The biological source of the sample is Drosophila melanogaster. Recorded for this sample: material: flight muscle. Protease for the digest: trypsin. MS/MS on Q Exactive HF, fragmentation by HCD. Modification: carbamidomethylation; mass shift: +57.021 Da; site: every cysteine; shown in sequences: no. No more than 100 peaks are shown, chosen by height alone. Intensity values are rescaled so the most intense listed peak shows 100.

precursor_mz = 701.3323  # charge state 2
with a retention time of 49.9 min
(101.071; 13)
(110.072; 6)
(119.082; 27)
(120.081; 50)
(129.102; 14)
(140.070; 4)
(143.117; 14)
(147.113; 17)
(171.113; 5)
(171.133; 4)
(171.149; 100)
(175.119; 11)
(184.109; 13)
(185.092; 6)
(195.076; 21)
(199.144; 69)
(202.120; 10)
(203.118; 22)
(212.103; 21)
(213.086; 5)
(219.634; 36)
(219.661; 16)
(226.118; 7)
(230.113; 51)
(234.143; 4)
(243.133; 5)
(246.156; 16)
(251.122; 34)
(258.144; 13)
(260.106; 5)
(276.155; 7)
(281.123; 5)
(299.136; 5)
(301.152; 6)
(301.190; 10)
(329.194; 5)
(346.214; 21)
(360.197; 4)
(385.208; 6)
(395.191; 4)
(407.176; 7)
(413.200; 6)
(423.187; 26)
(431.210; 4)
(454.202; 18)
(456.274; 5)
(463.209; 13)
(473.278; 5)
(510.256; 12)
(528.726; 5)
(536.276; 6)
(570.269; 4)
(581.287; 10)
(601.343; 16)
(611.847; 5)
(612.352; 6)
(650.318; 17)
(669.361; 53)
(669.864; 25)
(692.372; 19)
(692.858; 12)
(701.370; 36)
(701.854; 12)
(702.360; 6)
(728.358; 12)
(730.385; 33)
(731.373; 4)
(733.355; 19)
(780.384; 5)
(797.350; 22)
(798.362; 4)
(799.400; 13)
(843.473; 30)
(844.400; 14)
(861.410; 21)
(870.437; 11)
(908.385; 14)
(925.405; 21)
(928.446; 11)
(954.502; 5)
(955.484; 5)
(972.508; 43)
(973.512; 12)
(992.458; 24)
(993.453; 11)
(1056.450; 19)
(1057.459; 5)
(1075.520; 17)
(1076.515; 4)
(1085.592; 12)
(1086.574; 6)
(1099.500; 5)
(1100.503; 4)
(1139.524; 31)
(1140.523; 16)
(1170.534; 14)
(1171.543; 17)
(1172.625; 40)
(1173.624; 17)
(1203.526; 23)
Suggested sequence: VVFMQM(+15.99)NLM(+15.99)EK
Certainty: 99%
Runners-up: -
PTMs: oxidation on M6 and oxidation on M9; Theoretical neutral mass: 1400.6502 Da; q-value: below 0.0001; Protein match: Fat body protein 2 (Fbp2, P54398); Location: 58-68; Protein's organism: Drosophila melanogaster
Peak assignments: a2 at 171.15 | b2 at 199.14 | imm. F at 120.08 | y9-CH4SO at 1139.52 | y3 at 423.19 | y8-CH4SO at 992.46 | y9 at 1203.53 | y6 at 797.35 | b3 at 346.21 | y7 at 925.41 | y7-CH4SO at 861.41 | y6-CH4SO at 733.36 | y8 at 1056.45 | y7-H2O++ at 454.20 | y5 at 650.32 | y1 at 147.11 | y9-CH4SO isotope at 1140.52 | y7-NH3 at 908.39 | y1-H2O at 129.10 | imm. Q at 101.07 | y7++ at 463.21 | y2-H2O at 258.14 | y8-CH4SO isotope at 993.45 | y2 at 276.16 | internal FMQ at 407.18 | y4 at 536.28 | y8++ at 528.73 | y8 isotope at 1057.46 | y7-CH4SO++ at 431.21
Looks chimeric with: QTSIEIEQLNAR/2 at m/z 701.37, with y1 at 175.12 | b2 at 230.11 | y2 at 246.16 | y3 at 360.20 | y5 at 601.34 | y6 at 730.39 | y7 at 843.47 | y8 at 972.51 | y9 at 1085.59 | y10 at 1172.63